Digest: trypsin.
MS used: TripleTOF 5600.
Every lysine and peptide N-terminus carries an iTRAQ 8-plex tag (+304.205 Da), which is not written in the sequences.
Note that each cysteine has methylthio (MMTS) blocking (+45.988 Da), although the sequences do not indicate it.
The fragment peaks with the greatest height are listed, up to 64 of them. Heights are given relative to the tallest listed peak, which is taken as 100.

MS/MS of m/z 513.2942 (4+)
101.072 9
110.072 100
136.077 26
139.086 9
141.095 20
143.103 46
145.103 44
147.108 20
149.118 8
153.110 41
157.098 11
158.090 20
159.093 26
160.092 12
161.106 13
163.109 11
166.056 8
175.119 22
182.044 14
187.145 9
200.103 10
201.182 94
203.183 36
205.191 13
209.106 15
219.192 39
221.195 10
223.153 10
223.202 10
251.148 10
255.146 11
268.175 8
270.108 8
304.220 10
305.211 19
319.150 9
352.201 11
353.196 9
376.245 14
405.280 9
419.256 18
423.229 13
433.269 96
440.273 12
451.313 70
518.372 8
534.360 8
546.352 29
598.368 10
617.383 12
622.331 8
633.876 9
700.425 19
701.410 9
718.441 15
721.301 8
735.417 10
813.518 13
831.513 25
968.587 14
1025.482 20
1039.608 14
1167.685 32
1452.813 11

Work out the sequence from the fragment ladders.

The neutral mass of the precursor (m/z 513.2942, 4+) is 2049.148 Da.

b series read N-terminus first; origin at a proton (1.007):
b1 433.269: +432.262 = Q with the terminal +304.21
b2 546.352: +113.083 = L/I
b3 617.383: +71.031 = A
b4 718.441: +101.058 = T
b5 831.513: +113.072 = L/I
b6 968.587: +137.074 = H
b7 1039.608: +71.021 = A
b8 1167.685: +128.077 = Q
b ion 1452.813: +285.128 = tentatively E + R, or V + W, order unknown
Remainder from the last b ion to MH+ minus water: 579.33 = tentatively K(+304.21) + M(+15.99), order unknown

Together the steps give QLATLHAQ<285.128><579.33>, with each open stretch written as its mass. L is written for L/I.

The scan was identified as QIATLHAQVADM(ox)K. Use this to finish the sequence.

The gap of 285.128 is VAD, calculated 285.132.
The gap of 579.33 is M(ox)K(itraq8), calculated 579.336.
Peptide mass: 2049.150 Da (calculated).

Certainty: 99%
Fragment ions:
mz,ion
101.072,immonium Q
110.072,immonium H
305.211,intact tag
405.280,a1
433.269,b1
451.313,y1
546.352,b2
617.383,b3
633.876,b9++
700.425,b4-H2O
701.410,b4-NH3
718.441,b4
813.518,b5-H2O
831.513,b5
968.587,b6
1039.608,b7
1167.685,b8
1452.813,b11